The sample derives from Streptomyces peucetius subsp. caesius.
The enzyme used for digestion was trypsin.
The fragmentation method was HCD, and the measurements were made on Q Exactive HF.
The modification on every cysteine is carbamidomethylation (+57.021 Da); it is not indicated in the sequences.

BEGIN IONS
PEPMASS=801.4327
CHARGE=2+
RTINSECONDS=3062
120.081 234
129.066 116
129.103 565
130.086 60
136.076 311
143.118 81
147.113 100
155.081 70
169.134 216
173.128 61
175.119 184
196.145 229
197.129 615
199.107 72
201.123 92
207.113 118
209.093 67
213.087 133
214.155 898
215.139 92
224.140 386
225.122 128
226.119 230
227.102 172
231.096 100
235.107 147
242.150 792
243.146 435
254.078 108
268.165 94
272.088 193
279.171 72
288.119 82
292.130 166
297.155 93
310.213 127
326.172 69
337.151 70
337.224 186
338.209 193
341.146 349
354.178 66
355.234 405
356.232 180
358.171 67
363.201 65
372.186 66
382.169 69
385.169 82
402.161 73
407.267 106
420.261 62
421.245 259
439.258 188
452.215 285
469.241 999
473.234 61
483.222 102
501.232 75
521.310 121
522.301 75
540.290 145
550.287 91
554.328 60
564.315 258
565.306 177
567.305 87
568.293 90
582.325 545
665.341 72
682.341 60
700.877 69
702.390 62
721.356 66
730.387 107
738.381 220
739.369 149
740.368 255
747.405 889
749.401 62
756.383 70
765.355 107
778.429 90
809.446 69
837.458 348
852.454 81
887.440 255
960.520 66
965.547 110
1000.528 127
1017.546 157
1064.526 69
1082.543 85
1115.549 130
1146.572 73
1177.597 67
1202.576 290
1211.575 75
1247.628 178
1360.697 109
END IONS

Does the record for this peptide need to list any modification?
Nope.

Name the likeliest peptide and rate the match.
QLITEGGGVPENKLF [very high]

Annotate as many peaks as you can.
120.081,imm. F
214.155,a2
224.140,b2-H2O
225.122,b2-NH3
242.150,b2
279.171,y2
288.119,internal-TEG
326.172,internal-VPE
337.224,b3-H2O
338.209,b3-NH3
341.146,internal-PEN
354.178,internal-ENK-H2O
355.234,b3
356.232,internal-NKL
372.186,internal-ENK
407.267,y3
439.258,b4-NH3
469.241,internal-PENK
521.310,y4
567.305,b5-H2O
568.293,b5-NH3
582.325,internal-PENKL
682.341,b7-NH3
730.387,y6-NH3
738.381,b8-H2O
739.369,b8-NH3
747.405,y6
756.383,b8
837.458,b9-H2O
960.520,y9
1000.528,y10-NH3
1017.546,y10
1064.526,b11-NH3
1146.572,y11
1177.597,b12-H2O
1247.628,y12
1360.697,y13

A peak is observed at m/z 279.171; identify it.
The peak at m/z 279.171 belongs to y2, i.e. the last 2 residues (LF), charge 1+.

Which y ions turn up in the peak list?
y2, y3, y4, y6, y9, y10, y11, y12 and y13.

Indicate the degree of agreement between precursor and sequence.
A theoretical m/z of 801.4303 puts the error at +3.0 ppm.

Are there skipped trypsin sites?
1, on the C-terminal side of K13.